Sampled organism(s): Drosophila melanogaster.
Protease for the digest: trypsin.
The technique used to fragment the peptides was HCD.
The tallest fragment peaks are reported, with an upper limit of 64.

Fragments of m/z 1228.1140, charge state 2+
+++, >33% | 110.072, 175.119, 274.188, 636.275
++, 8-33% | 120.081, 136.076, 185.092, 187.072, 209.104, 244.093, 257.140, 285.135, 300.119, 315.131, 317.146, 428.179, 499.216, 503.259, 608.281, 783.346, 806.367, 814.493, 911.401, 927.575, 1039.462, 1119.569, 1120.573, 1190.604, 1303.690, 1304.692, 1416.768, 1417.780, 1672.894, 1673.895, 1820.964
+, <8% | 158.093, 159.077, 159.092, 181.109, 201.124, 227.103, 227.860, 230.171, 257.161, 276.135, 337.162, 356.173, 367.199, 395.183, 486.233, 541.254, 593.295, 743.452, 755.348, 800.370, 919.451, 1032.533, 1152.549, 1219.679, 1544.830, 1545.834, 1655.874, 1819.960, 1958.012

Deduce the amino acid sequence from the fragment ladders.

Charge 2+ and m/z 1228.1140 put the neutral mass of the precursor at 2454.213 Da.

y series, read from the C-terminus, beginning at water plus a proton (19.018):
y1 175.119: +156.101 = R
y2 274.188: +99.069 = V
y4 503.259: +229.071 = a gap that could be D + N
y ion 806.367: +303.108 = an unread stretch
y ion 919.451: +113.084 = L/I
y ion 1032.533: +113.082 = L/I
y ion 1119.569: +87.036 = S
y ion 1190.604: +71.035 = A
y ion 1303.690: +113.086 = L/I
y ion 1416.768: +113.078 = L/I
y ion 1544.830: +128.062 = Q
y ion 1672.894: +128.064 = Q
y ion 1819.960: +147.066 = F
Between the last y ion and the whole peptide (MH+): 635.26 = an unread stretch

b series | from N-terminus | start H+ (1.007):
b2 185.092: +184.085 = a gap that could be P + S
b3 300.119: +115.027 = D
b4 428.179: +128.060 = Q
b5 499.216: +71.037 = A
b6 636.275: +137.059 = H
b7 783.346: +147.071 = F
b8 911.401: +128.055 = Q
b9 1039.462: +128.061 = Q
b10 1152.549: +113.087 = L/I

That gives <gap 184.085>DQAHFQQLLASLL<gap 303.108><gap 229.071>VR; these steps do not settle the rest. I and L are not distinguished.

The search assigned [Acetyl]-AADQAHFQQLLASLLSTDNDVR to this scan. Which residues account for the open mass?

184.085 Da is [Acetyl]-AA, whose residues add up to 184.085.
303.108 Da is STD, whose residues add up to 303.107.
229.071 Da is ND, whose residues add up to 229.070.
Total: 2454.214 Da calculated, 2454.213 Da from the precursor.

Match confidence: almost certain
Annotation: {"y_1": 175.119, "y_2": 274.188, "y_4": 503.259, "y_7": 806.367, "y_8": 919.451, "y_9": 1032.533, "y_10": 1119.569, "y_11": 1190.604, "y_12": 1303.690, "y_13": 1416.768, "y_14": 1544.830, "y_15": 1672.894, "y_16": 1819.960, "b_2": 185.092, "b_3": 300.119, "b_4": 428.179, "b_5": 499.216, "b_6": 636.275, "b_7": 783.346, "b_8": 911.401, "b_9": 1039.462, "b_10": 1152.549, "y_1-NH3": 158.093, "y_2-NH3": 257.161, "y_4-NH3": 486.233, "y_15-NH3": 1655.874, "a_6": 608.281, "a_7": 755.348, "int AS": 159.077, "int AH-CO": 181.109, "int AD": 187.072, "int SL": 201.124, "int AH": 209.104, "int DQ": 244.093, "int HF-CO": 257.140, "int FQ": 276.135, "int HF": 285.135, "int ADQ": 315.131, "int QAH": 337.162, "int AHF": 356.173, "int HFQQ": 541.254, "imm H": 110.072, "imm F": 120.081, "y_12 iso1": 1304.692, "y_13 iso1": 1417.780, "y_14 iso1": 1545.834, "y_15 iso1": 1673.895}